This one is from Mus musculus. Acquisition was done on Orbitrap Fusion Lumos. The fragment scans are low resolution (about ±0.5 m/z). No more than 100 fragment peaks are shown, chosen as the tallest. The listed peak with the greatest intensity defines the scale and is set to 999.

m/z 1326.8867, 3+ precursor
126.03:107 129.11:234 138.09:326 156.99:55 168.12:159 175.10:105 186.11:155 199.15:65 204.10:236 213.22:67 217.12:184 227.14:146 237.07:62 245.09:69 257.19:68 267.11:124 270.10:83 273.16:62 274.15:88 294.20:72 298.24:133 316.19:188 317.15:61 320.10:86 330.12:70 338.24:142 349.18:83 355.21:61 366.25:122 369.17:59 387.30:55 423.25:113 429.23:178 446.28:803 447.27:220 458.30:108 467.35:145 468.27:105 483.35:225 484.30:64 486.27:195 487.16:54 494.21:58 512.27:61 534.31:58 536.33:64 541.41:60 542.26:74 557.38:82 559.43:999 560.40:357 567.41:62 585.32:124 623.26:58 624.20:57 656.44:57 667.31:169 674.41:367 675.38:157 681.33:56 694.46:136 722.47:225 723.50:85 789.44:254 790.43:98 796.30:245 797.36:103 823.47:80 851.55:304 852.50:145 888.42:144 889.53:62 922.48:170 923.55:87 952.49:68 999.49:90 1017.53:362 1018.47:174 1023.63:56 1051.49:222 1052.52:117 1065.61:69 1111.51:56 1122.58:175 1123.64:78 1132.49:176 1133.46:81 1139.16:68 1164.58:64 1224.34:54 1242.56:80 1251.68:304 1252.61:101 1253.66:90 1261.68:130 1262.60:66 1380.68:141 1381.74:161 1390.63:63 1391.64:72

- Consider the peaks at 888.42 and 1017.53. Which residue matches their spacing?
  Here the gap is 129.11, a match for glutamate (E) with its residue mass of 129.04.

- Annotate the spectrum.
  349.18: y3 +SSR; 446.28: y4 +P; 559.43: y5 +L; 674.41: y6 +D; 789.44: y7 +D; 888.42: y8 +V; 1017.53: y9 +E; 1261.68: y11 +ED; 1390.63: y12 +E; 217.12: b2 +TD; 316.19: b3 +V; 429.23: b4 +L; 486.27: b5 +G; 585.32: b6 +V; 722.47: b7 +H; 851.55: b8 +E; 922.48: b9 +A; 1051.49: b10 +E; 1122.58: b11 +A; 1380.68: b13 +EE; 245.09: y2-NH3; 541.41: y5-H2O; 542.26: y5-NH3; 656.44: y6-H2O; 999.49: y9-H2O; 1242.56: y22-H2O(2+); 199.15: b2-H2O; 298.24: b3-H2O; 458.30: a5; 557.38: a6; 694.46: a7; 823.47: a8; 175.10: y1 or y3(2+); 1251.68: y22(2+) or b12; 447.27: y4 M+1; 487.16: b5 M+1; 560.40: y5 M+1; 675.38: y6 M+1; 723.50: b7 M+1; 790.43: y7 M+1; 852.50: b8 M+1; 889.53: y8 M+1; 923.55: b9 M+1; 1018.47: y9 M+1; 1052.52: b10 M+1; 1123.64: b11 M+1; 1262.60: y11 M+1

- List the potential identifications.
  {"TDVLGVHEAEAEEPEAGKS[Phospho]EAEDDEEDEVDDLPSSR": "99%"}

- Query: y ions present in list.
  y3, y4, y5, y6, y7, y8, y9, y11 and y12.

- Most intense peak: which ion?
  The identity of the m/z 559.43 peak is y5: the last 5 residues (LPSSR), charge 1+.

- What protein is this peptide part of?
  Kinase suppressor of Ras 1 (Ksr1, Q61097), residues 500 to 535.

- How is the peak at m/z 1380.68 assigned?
  The signal at m/z 1380.68 corresponds to b13, namely the first 13 residues (TDVLGVHEAEAEE), charge 1+.